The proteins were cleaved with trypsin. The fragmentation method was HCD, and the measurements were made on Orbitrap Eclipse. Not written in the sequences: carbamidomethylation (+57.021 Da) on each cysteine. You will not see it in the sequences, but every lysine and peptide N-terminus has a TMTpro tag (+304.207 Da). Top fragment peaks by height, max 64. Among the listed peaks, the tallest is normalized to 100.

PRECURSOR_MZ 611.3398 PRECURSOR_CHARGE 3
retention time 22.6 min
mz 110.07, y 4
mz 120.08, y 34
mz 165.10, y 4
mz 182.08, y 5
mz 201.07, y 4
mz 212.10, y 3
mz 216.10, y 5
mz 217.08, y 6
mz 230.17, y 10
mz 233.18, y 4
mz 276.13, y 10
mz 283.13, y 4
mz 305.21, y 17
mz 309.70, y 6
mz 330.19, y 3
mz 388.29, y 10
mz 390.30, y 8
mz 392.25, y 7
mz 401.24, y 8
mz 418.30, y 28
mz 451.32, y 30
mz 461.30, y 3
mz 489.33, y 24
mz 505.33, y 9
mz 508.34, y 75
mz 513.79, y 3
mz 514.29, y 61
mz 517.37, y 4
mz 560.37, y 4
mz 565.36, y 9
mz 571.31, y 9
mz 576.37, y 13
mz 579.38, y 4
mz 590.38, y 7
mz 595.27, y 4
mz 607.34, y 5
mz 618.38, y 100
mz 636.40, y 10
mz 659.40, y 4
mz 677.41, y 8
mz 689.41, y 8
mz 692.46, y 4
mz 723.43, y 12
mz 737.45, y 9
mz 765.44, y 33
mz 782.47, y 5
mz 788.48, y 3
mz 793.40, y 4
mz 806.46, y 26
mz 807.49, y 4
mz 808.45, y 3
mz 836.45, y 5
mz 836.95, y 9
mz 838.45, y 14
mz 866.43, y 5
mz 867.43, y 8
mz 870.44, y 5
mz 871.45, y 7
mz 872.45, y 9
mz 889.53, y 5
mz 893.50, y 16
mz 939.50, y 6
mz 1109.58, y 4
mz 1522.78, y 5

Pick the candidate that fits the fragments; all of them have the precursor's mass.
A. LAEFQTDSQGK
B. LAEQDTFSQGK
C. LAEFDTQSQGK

A: LAEFQTDSQGK. How many b and y ions does each candidate match? 12 for A, 8 for B and 9 for C.

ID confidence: 99%
Labelled peaks: 120.08 is F immonium, 216.10 is internal-SQ, 217.08 is internal-TD, 276.13 is internal-FQ, 305.21 is cleaved tag, 390.30 is a1, 418.30 is b1, 451.32 is y1, 489.33 is b2, 508.34 is y2, 590.38 is a3, 618.38 is b3, 636.40 is y3, 723.43 is y4, 737.45 is a4, 765.44 is b4, 838.45 is y5, 893.50 is b5, 939.50 is y6, 1109.58 is b7
Probable co-eluting peptide: GVVEVTHDLQK (3+, m/z 611.69): 461.30 is b2, 560.37 is b3, 579.38 is y2, 689.41 is b4, 692.46 is y3, 788.48 is b5, 807.49 is y4, 889.53 is b6